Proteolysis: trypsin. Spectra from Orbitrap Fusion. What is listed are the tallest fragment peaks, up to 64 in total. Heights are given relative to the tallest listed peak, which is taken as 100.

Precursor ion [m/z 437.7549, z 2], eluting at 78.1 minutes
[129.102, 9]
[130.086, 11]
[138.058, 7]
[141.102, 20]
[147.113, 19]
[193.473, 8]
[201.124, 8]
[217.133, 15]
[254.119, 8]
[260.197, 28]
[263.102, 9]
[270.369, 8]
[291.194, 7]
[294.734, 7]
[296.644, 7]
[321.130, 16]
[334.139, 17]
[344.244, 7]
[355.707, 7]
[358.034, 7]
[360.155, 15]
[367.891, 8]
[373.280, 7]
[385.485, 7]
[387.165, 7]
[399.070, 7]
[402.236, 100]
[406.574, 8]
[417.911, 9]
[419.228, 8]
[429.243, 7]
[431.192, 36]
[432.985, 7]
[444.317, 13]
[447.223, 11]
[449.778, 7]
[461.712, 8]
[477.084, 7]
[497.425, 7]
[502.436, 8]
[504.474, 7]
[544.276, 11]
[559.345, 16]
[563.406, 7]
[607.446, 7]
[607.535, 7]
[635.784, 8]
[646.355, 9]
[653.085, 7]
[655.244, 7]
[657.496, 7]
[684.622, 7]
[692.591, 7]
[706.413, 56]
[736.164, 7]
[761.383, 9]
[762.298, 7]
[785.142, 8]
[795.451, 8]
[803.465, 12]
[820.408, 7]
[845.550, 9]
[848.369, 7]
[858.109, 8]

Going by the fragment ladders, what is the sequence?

A precursor at m/z 437.7549 with charge 2+ means a neutral mass of 873.495 Da.

Beginning at water plus a proton (19.018), read the y ions from the C-terminus:
y1 147.113: +128.095 = K
y2 260.197: +113.084 = L/I
y3 373.280: +113.083 = L/I
y4 444.317: +71.037 = A
y5 559.345: +115.028 = D
y6 706.413: +147.068 = F
y7 803.465: +97.052 = P
Step from the last y ion to MH+: 71.04 = A

The peptide in the match is APFDAIIK, at 873.496 Da by calculation. These steps cannot tell L from I.

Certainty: 99%
Ion assignments: y1-18 = 129.102 | y1-17 = 130.086 | a2 = 141.102 | y1 = 147.113 | y2 = 260.197 | FD internal = 263.102 | FDA internal = 334.139 | PFD internal = 360.155 | y3 = 373.280 | y7^2 = 402.236 | precursor-17^2 = 429.243 | b4 = 431.192 | y4 = 444.317 | FDAI internal = 447.223 | PFDAI internal = 544.276 | y5 = 559.345 | y6 = 706.413 | y7 = 803.465